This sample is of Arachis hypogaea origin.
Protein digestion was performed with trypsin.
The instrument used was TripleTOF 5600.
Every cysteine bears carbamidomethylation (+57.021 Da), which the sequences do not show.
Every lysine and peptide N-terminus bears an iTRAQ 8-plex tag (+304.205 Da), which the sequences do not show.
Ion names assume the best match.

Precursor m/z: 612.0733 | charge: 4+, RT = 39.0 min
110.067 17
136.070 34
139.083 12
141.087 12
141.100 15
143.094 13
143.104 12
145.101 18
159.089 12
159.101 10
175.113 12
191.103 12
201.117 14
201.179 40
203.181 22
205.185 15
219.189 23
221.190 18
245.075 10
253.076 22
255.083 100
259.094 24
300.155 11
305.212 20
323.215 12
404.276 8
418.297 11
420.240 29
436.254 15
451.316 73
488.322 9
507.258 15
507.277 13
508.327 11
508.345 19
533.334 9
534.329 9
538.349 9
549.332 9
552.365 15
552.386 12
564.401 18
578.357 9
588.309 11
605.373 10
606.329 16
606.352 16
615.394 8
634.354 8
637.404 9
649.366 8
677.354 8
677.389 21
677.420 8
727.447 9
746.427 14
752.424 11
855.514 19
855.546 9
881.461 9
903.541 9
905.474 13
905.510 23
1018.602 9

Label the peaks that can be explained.
y1 451.316, b1 420.240, b4 677.389, tag ion 305.212, y2 508.345, b3 606.329, b2 507.277, b6 905.474, y4 752.424, a3 578.357, y5 881.461

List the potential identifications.
- N[+0.9840]SVALDIVNFGEEDEGK, secure